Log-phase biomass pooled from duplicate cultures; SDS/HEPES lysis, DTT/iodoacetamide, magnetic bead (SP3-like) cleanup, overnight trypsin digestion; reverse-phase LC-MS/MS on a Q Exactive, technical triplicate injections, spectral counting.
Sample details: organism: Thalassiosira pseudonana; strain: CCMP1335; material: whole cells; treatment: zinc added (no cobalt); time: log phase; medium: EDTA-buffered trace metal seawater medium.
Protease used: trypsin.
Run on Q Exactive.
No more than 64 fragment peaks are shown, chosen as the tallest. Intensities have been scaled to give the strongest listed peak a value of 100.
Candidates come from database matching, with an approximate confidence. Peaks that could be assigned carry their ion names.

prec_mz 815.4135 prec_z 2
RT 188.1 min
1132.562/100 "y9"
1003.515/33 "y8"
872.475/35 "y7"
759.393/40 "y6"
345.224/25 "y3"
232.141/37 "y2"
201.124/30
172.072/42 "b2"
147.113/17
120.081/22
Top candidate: GNVNLEMLNNWIGR, confident
Modified residues: none; Chemical formula: C70H112N22O21S; Monoisotopic mass: 1628.8093 Da; Precursor mass error: +1.9 ppm; Matched intensity: 82%; Cleavages seen: 7 of 13; Neutral mass: 1628.812 Da